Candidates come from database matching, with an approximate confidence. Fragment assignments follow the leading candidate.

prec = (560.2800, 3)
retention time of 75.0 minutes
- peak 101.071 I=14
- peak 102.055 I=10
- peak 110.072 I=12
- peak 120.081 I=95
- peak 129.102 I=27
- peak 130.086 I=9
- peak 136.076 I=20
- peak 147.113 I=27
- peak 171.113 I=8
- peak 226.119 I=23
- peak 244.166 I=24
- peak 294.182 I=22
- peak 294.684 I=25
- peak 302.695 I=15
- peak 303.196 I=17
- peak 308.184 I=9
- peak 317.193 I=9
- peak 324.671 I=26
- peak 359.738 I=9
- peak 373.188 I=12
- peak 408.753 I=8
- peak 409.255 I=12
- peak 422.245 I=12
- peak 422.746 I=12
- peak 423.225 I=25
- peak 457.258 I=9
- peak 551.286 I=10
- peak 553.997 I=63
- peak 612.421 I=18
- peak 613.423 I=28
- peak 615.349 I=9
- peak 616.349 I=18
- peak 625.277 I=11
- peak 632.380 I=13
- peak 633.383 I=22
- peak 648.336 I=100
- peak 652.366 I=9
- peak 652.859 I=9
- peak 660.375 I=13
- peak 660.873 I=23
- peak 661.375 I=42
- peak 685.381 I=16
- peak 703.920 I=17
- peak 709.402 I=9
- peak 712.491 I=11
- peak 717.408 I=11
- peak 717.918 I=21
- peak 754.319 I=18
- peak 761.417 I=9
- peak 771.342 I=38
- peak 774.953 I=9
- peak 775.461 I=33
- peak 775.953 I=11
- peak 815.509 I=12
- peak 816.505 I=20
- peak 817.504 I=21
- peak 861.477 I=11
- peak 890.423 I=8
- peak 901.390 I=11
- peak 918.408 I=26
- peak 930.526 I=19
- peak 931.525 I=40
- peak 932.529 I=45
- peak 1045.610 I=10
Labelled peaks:
147.113,y1
423.225,y3
551.286,y4
648.336,y5
324.671,y5^2
761.417,y6
771.342,b6
918.408,b7
129.102,y1-H2O
130.086,y1-NH3
625.277,b5-NH3
754.319,b6-NH3
901.390,b7-NH3
101.071,a1
890.423,a7
373.188,int PQF
102.055,immonium E
110.072,immonium H
120.081,immonium F
136.076,immonium Y
Possible peptides: {"QVHYNEFIPQFEK": "confident"}
Modifications: none
Error: +1.8 ppm
Share of listed intensity explained: 39%
Backbone bonds with an ion: 6 of 12
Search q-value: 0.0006
Source protein: Tubulin--tyrosine ligase-like protein 12 (Ttll12, Q3UDE2)
Protein positions: 520-532
Residues whose order the peaks leave open: Q1-E6, F11-E12

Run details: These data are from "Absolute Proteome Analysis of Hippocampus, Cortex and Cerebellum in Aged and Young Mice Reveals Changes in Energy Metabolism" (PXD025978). Sample: Mus musculus. The sample: strain: C57BL/10J; extract: SDS lysate, MED FASP LysC and trypsin digest. For digestion, trypsin was used. Peptides were fragmented with HCD and the spectra were recorded on Q Exactive HF.